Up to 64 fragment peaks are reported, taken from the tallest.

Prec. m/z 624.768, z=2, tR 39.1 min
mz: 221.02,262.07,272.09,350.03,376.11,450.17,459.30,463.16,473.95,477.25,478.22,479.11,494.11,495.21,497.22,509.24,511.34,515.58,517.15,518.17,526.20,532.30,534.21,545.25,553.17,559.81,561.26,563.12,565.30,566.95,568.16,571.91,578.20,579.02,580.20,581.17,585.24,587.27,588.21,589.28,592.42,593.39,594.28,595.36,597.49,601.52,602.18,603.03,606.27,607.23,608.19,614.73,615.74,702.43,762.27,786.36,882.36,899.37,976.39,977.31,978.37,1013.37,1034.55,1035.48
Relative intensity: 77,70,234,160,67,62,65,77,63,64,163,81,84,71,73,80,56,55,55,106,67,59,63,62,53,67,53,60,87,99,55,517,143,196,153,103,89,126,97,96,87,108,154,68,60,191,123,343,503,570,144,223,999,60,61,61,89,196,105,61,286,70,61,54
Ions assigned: {"350.03": "y3", "463.16": "y4", "534.21": "y5", "762.27": "y7", "786.36": "b8", "899.37": "b9", "1013.37": "b10", "517.15": "y5-NH3", "882.36": "b9-NH3", "459.30": "a5", "615.74": "prec-H2O(2+)"}
Matches: {"NATEANNAINC[+57.0215]G": "90%"}
Chemical formula: C47H77N17O21S
Calculated mass: 1247.5201 Da
Share of listed intensity explained: 22%
Bonds covered: 5 of 11
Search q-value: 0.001
Source protein: Aminotransferase, class V (MXAN_5155, Q1D215)
Position in protein: 150-161
Observed mass: 1247.521 Da
Specificity: one end was not made by the enzyme

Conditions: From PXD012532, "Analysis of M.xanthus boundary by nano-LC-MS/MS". The material is from Myxococcus xanthus DK 1622. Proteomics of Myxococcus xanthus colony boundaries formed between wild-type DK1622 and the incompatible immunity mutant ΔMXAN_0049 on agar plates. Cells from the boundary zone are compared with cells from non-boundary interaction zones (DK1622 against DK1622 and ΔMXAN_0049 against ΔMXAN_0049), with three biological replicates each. Recorded for this sample: strain: DK1622; material: colony cells from interaction zone; medium: CTT agar (1.5%); pairing: wild type with wild type (non-boundary); genotype: wild type. Protease for the digest: trypsin. Fragmentation: CID; instrument: LTQ Orbitrap Velos. Fragment m/z values are accurate only to about 0.5.